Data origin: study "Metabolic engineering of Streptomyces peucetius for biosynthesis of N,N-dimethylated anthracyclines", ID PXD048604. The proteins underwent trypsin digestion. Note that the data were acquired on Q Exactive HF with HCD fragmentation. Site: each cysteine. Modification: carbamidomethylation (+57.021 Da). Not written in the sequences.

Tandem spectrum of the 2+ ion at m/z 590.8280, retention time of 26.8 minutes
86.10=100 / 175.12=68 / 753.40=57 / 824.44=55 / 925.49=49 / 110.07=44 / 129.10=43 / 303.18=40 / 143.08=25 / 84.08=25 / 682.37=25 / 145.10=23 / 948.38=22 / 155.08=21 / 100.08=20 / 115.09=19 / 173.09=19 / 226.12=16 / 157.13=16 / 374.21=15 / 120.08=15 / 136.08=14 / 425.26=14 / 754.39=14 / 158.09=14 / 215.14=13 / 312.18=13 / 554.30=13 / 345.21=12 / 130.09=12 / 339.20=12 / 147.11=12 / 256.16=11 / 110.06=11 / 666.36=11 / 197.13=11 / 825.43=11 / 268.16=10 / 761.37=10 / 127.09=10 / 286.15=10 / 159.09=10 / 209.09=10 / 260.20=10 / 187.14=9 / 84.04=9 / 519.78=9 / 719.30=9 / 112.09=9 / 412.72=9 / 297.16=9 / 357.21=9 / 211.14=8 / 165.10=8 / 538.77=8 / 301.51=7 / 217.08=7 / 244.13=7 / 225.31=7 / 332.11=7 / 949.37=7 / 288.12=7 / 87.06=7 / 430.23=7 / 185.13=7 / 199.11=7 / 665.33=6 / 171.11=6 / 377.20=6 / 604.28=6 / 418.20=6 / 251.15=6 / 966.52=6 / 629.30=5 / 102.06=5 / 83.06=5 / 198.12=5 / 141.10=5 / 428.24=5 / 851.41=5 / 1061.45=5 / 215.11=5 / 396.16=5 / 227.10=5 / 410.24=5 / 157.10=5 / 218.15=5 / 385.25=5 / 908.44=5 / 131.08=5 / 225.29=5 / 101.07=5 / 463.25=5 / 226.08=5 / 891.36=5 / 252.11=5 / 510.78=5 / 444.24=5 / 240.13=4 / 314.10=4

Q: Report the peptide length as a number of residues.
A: The peptide has 11 residues.

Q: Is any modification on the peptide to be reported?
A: No reportable modification.

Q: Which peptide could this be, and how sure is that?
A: AALTAAQELHR, 99%

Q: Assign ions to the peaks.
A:
- y1, 175.12
- y2, 312.18
- y3, 425.26
- y4, 554.30
- y5, 682.37
- y6, 753.40
- y6 2+, 377.20
- y7, 824.44
- y7 2+, 412.72
- y8, 925.49
- y8 2+, 463.25
- y9 2+, 519.78
- b2, 143.08
- b3, 256.16
- b4, 357.21
- b5, 428.24
- y1-NH3, 158.09
- y5-NH3, 665.33
- y8-NH3, 908.44
- y9-H2O 2+, 510.78
- b4-H2O, 339.20
- b5-H2O, 410.24
- a2, 115.09
- int. AL-CO, 157.13
- int. AL, 185.13
- int. LT-CO, 187.14
- int. LT-H2O, 197.13
- int. LT, 215.14
- int. TAA-H2O, 226.12
- int. TAA, 244.13
- int. LH, 251.15
- Imm-E-H2O, 84.04
- Imm-L/I, 86.10
- Imm-Q, 101.07
- Imm-E, 102.06
- Imm-H, 110.07
- Imm-R-NH3, 112.09
Apparently also in the isolation window: ATNGDNHLGGDDWDQR/3 at m/z 590.92, with b2 173.09, y2 303.18, y3 418.20, y4 604.28, y7 891.36, y8 948.38